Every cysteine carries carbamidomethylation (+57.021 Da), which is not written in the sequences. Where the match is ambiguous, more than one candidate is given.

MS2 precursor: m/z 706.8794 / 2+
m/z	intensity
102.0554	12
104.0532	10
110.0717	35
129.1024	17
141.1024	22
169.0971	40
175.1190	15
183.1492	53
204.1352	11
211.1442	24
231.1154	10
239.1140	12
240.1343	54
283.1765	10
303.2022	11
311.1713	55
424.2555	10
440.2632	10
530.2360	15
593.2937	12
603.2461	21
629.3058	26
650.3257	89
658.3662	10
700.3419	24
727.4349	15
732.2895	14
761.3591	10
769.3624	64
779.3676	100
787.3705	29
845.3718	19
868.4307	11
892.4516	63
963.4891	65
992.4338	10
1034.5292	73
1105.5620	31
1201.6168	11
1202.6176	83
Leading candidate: PLPAAAIEGPAYSR
Chance of being right: 99%
Not ruled out: none found
Formula: C64H101N17O19; Precursor mass error: -1.2 ppm; Explained intensity: 66%; Bond coverage: 8 of 13; Neutral mass: 1411.744 Da; Order not fixed by the main ion series: P1-L2, G9-S13
Explained peaks: 102.06: imm E; 141.10: internal PA-CO; 169.10: internal PA; 175.12: y1; 183.15: a2; 211.14: b2; 240.13: internal PAA; 311.17: internal PAAA; 424.26: internal PAAAI; 650.33: y6; 761.36: y7-H2O; 779.37: y7; 892.45: y8; 963.49: y9; 1034.53: y10; 1105.56: y11; 1202.62: y12

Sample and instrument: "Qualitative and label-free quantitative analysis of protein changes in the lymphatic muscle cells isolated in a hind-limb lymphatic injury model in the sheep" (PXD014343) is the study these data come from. Organism of origin: Ovis aries. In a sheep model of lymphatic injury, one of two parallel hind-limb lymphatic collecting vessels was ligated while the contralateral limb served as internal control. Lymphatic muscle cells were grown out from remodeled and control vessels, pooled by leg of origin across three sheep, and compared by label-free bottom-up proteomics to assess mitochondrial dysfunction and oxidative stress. The sample: material: primary lymphatic muscle cells (cultured); medium: DMEM high glucose with 10% fetal bovine serum; pooling: cells pooled from three sheep by leg of origin. The peptides result from digestion with trypsin. MS used: Q Exactive.